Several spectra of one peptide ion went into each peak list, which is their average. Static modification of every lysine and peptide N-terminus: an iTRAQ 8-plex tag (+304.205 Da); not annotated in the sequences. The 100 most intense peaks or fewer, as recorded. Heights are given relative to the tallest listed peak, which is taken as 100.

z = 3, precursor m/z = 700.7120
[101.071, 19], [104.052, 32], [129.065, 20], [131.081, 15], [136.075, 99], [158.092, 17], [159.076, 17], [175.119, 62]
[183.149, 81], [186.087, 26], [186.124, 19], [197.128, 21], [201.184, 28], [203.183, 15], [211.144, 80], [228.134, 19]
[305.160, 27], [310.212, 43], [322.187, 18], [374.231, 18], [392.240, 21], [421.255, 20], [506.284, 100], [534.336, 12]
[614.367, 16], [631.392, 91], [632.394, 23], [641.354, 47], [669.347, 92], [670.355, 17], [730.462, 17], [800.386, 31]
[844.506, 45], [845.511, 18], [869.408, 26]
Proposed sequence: SNYMSAGQINVPIVFR, confident
Elemental formula: C87[13C]7H150N25[15N]O26S; Bonds covered: 11 of 15; Organism: Arabidopsis thaliana
Peak labels: 101.071 is imm Q; 104.052 is imm M; 129.065 is internal AG; 131.081 is internal SA-CO; 136.075 is imm Y; 158.092 is y1-NH3; 159.076 is internal SA; 175.119 is y1; 183.149 is internal PI-CO; 186.087 is internal GQ; 197.128 is internal VP; 211.144 is internal PI; 228.134 is internal IN; 305.160 is y2-NH3; 310.212 is internal VPI; 322.187 is y2; 392.240 is b1; 421.255 is y3; 506.284 is b2; 534.336 is y4; 614.367 is y5-NH3; 631.392 is y5; 632.394 is y5 isotope; 641.354 is a3; 669.347 is b3; 670.355 is b3 isotope; 730.462 is y6; 800.386 is b4; 844.506 is y7; 845.511 is y7 isotope; 869.408 is b5-H2O

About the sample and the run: Organism of origin: Arabidopsis thaliana. MS2 fragmentation method: HCD.